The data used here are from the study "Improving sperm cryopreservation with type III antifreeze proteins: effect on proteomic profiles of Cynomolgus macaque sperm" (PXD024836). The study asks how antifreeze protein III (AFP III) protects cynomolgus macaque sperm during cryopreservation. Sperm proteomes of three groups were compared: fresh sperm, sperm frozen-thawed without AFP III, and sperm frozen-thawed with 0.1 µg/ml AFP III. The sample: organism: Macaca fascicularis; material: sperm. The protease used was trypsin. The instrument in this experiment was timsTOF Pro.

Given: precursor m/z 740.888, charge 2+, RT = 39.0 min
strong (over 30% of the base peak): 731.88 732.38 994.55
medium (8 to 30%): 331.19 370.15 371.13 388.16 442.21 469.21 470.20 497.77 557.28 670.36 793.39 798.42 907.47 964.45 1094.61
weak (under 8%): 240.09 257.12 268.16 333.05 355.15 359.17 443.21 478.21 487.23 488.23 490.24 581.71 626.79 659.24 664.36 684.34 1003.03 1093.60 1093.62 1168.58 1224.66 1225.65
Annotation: 331.19 [y3 +PSK], 557.28 [y5 +PE], 670.36 [y6 +L], 798.42 [y7 +Q], 994.55 [y9 +PV], 497.77 [y9^2], 1093.62 [y10 +V], 1224.66 [y11 +M], 257.12 [b2 +QQ], 388.16 [b3 +M], 487.23 [b4 +V], 443.21 [y4-17], 240.09 [b2-17], 370.15 [b3-18], 371.13 [b3-17], 469.21 [b4-18], 470.20 [b4-17], 793.39 [b7-18], 907.47 [b8-17], 731.88 [p-18^2], 732.38 [p-17^2], 664.36 [internal-PVQLPE], 1225.65 [y11 M+1]
Putative peptide: QQMVPVQLPEPSK - confident
Molecular formula: C65H109N17O20S
Calculated monoisotopic mass: 1479.7755 Da
Cleavages seen: 7 of 12
Precursor neutral mass: 1479.761 Da
Residues the ladder does not order: P5-V6, P9-E10, P11-K13